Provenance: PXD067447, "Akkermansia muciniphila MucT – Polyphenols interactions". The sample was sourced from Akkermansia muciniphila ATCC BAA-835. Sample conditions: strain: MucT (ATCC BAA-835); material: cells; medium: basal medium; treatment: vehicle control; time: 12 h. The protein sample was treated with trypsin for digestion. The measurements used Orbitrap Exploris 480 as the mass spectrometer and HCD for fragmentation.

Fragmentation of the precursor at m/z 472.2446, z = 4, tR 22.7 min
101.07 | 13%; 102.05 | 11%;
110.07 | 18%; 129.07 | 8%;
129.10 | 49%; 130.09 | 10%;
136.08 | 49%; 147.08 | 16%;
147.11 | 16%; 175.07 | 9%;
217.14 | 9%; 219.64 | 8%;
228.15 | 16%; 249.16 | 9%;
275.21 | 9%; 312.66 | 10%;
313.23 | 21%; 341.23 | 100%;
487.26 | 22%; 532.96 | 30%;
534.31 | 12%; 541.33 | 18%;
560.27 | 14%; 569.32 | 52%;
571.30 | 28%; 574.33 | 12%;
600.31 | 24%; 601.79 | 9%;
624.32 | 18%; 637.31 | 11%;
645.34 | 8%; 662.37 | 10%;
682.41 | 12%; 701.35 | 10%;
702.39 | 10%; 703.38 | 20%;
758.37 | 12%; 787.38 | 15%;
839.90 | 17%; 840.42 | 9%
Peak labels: y4 (487.26), y5 +H (624.32), y5++ (312.66), y13+++ (532.96), y14+++ +D (571.30), y15+++ +S (600.31), b2 +SS (175.07), b8-H2O (840.42), a2 (147.08), immonium Q (101.07), immonium H (110.07), immonium Y (136.08)
Best hit: SSDIRLDALQYHSQPR (confidence 90%)
Modifications: none
Molecular formula: C80H128N26O27
Monoisotopic mass: 1884.9442 Da
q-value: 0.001
Observed mass: 1884.949 Da